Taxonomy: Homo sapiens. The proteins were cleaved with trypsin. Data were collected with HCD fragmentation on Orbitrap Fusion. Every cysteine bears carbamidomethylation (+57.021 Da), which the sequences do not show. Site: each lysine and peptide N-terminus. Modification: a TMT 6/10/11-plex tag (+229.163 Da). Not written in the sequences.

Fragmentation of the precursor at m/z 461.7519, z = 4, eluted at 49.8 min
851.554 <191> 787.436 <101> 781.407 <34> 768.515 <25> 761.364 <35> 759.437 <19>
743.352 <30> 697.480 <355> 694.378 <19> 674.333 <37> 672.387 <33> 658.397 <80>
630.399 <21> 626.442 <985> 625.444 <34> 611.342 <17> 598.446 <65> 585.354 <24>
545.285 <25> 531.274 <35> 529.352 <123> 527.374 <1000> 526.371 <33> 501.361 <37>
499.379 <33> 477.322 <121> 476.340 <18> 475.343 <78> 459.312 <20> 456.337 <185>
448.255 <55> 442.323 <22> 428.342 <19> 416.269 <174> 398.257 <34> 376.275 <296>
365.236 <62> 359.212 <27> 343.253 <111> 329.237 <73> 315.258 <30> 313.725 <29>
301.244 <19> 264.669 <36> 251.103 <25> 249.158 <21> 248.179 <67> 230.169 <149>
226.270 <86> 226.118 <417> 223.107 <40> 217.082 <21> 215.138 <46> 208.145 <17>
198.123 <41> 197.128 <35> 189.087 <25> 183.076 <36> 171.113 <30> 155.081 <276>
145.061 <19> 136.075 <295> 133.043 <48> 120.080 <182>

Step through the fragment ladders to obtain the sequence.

The precursor is at m/z 461.7519, its charge is 4+, and its neutral mass is 1842.978 Da.

y series, C-terminal residue first, counted from water plus a proton (19.018):
y1 376.275: +357.257 = K(+229.16)
y2 477.322: +101.047 = T
y4 694.378: +217.056 = possibly C(+57.02) + G (order not shown)
y5 781.407: +87.029 = S
Step from the last y ion to MH+: 1062.58 = a stretch of undetermined residues

b series, N-terminal residue first, counted from a proton (1.007):
b1 329.237: +328.230 = V with the terminal +229.16
b2 416.269: +87.032 = S
b3 529.352: +113.083 = L/I
b4 658.397: +129.045 = E
b5 787.436: +129.039 = E

Across the two ladders, b 787.436 to the complement of y 781.407: 276.15 = possibly L/I + Y (order not shown)

Putting the steps together: VSLEE[276.15 Da]S[217.056 Da]TK. This is not a full sequence. Each L may be isoleucine.

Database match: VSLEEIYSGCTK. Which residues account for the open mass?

IY accounts for the 276.15 gap (calc. 276.147).
GC[Carbamidomethyl] accounts for the 217.056 gap (calc. 217.052).
Peptide mass: 1842.980 Da (calculated).

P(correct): 0.99
Peak identities: Imm-C(cam) at 133.043, Imm-Y at 136.075, whole tag at 230.169, a1 at 301.244, b1 at 329.237, y1 at 376.275, b2-H2O at 398.257, b2 at 416.269, y2-H2O at 459.312, y2 at 477.322, a3 at 501.361, b3 at 529.352, a4 at 630.399, b4 at 658.397, y4 at 694.378, y5 at 781.407, b5 at 787.436